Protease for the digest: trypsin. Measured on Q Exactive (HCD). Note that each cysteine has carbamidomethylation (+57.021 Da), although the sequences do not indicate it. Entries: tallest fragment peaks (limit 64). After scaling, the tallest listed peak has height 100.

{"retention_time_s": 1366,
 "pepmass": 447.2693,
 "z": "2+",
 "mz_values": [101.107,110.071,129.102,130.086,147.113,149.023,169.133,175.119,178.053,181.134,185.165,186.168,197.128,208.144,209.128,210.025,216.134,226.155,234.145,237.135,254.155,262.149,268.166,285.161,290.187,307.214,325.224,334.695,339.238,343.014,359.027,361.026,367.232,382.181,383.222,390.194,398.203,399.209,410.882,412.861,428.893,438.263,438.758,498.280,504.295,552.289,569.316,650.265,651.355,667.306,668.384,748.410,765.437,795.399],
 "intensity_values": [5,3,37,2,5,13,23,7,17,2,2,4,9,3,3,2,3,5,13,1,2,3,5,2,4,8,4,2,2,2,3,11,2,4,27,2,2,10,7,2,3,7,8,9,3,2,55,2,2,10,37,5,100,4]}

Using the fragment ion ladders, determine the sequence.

Precursor: m/z 447.2693; charge: 2+; neutral mass: 892.524 Da.

y series, read from the C-terminus, starting from water plus a proton (19.018):
y1 175.119: +156.101 = R
y2 262.149: +87.030 = S
y3 399.209: +137.060 = H
y4 498.280: +99.071 = V
y5 569.316: +71.036 = A
y6 668.384: +99.068 = V
y7 765.437: +97.053 = P
Taking the last y ion from MH+ leaves 128.09 = K

Here is the b series, read from the N-terminus and starting from a proton (1.007):
b2 226.155: +225.148 = perhaps K + P (order unknown)
b3 325.224: +99.069 = V

Calculated mass 892.524 Da; matched peptide KPVAVHSR.

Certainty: very strong, 99%
Assigned peaks:
765.437	y7
569.316	y5
668.384	y6
383.222	y7²⁺
169.133	int PV-CO
399.209	y3
498.280	y4
197.128	int PV
307.214	b3-H2O
438.758	parent-NH3²⁺
438.263	parent-H2O²⁺
175.119	y1
268.166	int PVA
226.155	b2
748.410	y7-NH3
101.107	a1
382.181	y3-NH3
325.224	b3
110.071	imm(H)
209.128	b2-NH3
504.295	int PVAVH
208.144	b2-H2O
262.149	y2
552.289	y5-NH3
367.232	int PVAV
285.161	y5²⁺
651.355	y6-NH3
334.695	y6²⁺
237.135	int VH